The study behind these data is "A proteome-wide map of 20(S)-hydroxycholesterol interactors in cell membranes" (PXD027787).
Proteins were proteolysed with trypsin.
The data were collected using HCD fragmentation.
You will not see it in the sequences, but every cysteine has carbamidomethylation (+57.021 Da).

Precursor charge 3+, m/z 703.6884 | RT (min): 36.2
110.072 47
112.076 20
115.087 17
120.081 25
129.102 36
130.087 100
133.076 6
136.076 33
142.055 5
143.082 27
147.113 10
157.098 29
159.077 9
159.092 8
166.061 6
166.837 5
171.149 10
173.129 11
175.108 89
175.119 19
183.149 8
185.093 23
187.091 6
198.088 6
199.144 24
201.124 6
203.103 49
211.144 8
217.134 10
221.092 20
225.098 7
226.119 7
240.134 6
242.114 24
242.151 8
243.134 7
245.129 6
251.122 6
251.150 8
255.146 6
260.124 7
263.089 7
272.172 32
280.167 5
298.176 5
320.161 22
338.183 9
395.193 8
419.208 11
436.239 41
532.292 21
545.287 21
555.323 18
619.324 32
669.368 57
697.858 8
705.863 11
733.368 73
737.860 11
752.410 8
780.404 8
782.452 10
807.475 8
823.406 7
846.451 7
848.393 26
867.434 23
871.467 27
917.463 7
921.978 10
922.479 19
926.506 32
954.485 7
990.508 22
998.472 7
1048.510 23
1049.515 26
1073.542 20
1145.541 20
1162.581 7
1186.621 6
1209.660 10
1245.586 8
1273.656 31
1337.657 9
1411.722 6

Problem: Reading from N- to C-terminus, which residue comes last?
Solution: It is arginine (R).

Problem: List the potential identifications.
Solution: TTGYVIHSLM[Oxidation]GSINSIM[Oxidation]PR, 0.99

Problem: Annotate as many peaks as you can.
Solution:
immonium H: 110.072
immonium Y: 136.076
a(2): 175.108
y(1): 175.119
b(2)-H2O: 185.093
b(2): 203.103
b(3)-H2O: 242.114
y(2)-NH3: 255.146
b(3): 260.124
y(2): 272.172
GYV internal: 320.161
IHS internal: 338.183
y(3): 419.208
y(4): 532.292
y(5)-CH4SO: 555.323
y(5): 619.324
y(6)-CH4SO: 669.368
y(13)-CH4SO 2+: 705.863
y(6): 733.368
y(13) 2+: 737.860
y(7)-CH4SO: 782.452
y(7): 846.451
y(9)-CH4SO: 926.506
y(9): 990.508
y(10)-CH4SO: 1073.542
y(11)-CH4SO: 1186.621
b(12)-H2O: 1245.586
y(12)-CH4SO: 1273.656
y(12): 1337.657